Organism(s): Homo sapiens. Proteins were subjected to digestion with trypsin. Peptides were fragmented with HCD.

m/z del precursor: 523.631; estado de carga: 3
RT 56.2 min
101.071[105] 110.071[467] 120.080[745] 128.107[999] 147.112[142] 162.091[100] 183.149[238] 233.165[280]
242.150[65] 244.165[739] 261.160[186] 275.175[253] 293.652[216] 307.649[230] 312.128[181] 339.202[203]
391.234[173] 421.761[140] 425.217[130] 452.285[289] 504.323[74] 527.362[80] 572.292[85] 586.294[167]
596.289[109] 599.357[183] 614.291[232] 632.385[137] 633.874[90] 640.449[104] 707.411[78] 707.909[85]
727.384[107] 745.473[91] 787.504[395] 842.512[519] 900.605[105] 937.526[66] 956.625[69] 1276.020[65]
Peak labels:
147.112  y(1) +K
244.165  y(2) +P
391.234  y(3) +F
504.323  y(4) +L
632.385  y(5) +Q
745.473  y(6) +I
842.512  y(7) +P
421.761  y(7)²⁺
633.874  y(11)²⁺
707.411  y(12)²⁺ +F
614.291  b(5)
307.649  b(5)²⁺
727.384  b(6) +L
937.526  b(8) +PI
596.289  b(5)-H2O
128.107  a(1)
275.175  a(2)
233.165  internal-LF-CO
242.150  internal-IQ
261.160  internal-LF
339.202  internal-PIQ
425.217  internal-SSHL
599.357  internal-PIQLF
101.071  Imm-Q
110.071  Imm-H
120.080  Imm-F
707.909  y(12)²⁺ iso1
Assignment: [Acetyl]-LFSSHLPIQLFPK, probability 99%
Mods: acetylation on the N-terminus
Molecular formula: C77H117N17O18
Calculated mass: 1567.8763 Da
Bonds covered: 10 of 12
Precursor neutral mass: 1567.871 Da